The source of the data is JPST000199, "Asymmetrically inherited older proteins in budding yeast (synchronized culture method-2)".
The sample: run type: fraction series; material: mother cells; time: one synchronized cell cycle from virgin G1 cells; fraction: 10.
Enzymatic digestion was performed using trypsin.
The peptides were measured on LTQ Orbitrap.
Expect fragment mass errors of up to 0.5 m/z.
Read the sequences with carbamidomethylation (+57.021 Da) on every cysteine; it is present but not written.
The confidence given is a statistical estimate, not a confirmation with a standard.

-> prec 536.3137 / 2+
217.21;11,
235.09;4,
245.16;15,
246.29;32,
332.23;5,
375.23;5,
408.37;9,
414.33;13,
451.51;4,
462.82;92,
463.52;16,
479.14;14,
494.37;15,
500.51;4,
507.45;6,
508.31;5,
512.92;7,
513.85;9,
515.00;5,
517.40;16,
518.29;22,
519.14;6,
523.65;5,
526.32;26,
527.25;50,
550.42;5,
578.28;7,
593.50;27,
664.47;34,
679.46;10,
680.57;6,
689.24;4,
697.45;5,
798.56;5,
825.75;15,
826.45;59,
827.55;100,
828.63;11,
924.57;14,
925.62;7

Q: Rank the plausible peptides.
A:
* FPYAVLEVK[+6.0201] (99%)

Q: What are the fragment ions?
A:
mz,ion
827.55,y_7
462.82,y_8++
527.25,precursor-H2O++
664.47,y_6
593.50,y_5
245.16,b_2
494.37,y_4
924.57,y_8
479.14,b_4
414.33,y_7++
828.63,y_7 iso1
217.21,a_2
408.37,b_3
925.62,y_8 iso1
578.28,b_5
550.42,a_5

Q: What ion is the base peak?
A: m/z 827.55 is due to y_7, that is, the last 7 residues (YAVLEVK), charge 1+.

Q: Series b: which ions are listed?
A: b2, b3, b4 and b5.

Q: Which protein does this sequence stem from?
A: Vacuolar transporter chaperone complex subunit 4 (VTC4, P47075), residues 420 to 428.